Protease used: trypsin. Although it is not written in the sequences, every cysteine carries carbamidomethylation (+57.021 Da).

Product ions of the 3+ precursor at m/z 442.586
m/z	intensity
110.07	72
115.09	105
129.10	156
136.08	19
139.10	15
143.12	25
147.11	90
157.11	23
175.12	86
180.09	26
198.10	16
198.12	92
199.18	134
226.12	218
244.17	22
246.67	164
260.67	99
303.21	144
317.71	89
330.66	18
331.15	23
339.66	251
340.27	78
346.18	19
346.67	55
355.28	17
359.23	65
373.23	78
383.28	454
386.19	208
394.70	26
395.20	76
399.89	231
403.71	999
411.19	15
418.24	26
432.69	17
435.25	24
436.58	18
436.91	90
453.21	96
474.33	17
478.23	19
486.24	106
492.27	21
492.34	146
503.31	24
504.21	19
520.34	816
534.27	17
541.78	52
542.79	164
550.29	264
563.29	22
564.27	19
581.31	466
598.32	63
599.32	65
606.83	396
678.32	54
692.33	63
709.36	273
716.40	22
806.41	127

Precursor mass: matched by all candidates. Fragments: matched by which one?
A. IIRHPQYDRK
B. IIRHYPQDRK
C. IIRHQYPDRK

Candidate A, IIRHPQYDRK.

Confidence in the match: near certain, 99%
Fragment matches: 403.71 y6 2+, 520.34 b4, 581.31 y4, 383.28 b3, 606.83 y9 2+, 709.36 y5, 550.29 y8 2+, 226.12 PQ internal, 129.10 y1-H2O, 492.34 a4, 303.21 y2, 199.18 a2, 806.41 y6, 260.67 b4 2+, 198.12 PQ-CO internal, 436.91 p-NH3 3+, 147.11 y1, 373.23 b6 2+, 395.20 y6-NH3 2+, 110.07 H immonium, 692.33 y5-NH3, 598.32 y9-NH3 2+, 346.67 y5-NH3 2+, 541.78 y8-NH3 2+, 394.70 y6-H2O 2+, 418.24 y3, 503.31 b4-NH3, 563.29 y4-H2O, 564.27 y4-NH3, 136.08 Y immonium, 346.18 y5-H2O 2+, 504.21 PQYD internal, 436.58 p-H2O 3+, 355.28 a3